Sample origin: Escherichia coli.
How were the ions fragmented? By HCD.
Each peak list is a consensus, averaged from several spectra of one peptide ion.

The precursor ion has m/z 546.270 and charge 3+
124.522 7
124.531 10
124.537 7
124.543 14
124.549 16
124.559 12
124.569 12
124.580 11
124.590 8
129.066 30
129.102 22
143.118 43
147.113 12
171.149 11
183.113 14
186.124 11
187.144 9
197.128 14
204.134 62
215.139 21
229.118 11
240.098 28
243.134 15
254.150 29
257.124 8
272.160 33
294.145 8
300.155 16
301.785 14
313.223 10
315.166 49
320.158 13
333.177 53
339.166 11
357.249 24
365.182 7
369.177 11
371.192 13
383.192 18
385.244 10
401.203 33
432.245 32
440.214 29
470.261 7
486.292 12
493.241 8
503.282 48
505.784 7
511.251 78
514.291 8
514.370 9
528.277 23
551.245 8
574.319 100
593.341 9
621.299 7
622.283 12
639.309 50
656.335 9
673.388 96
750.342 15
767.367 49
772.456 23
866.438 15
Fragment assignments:
y1 +K	147.113
y2 +G	204.134
y3 +E	333.177
y4 +V	432.245
y5 +A	503.282
y6 +A	574.319
y7 +V	673.388
y8 +V	772.456
y1-H2O	129.102
y2-H2O	186.124
y3-H2O	315.166
y10-H2O 2+	505.784
b3-H3PO4	254.150
b4-H3PO4	369.177
b5-H3PO4	440.214
b6-H3PO4	511.251
b7-H3PO4	639.309
b8-H3PO4	767.367
b9-H3PO4	866.438
a2	143.118
internal VE	229.118
internal QQ	257.124
internal AVE	300.155
internal AAVE	371.192
Interpretation: GLT(ph)DAAQQVVAAVEGK, 99%
Formula: C66H114N19O27P | Theoretical neutral mass: 1635.7869 Da | Backbone bonds with an ion: 8 of 15 | Order taken from the database: G1-Q8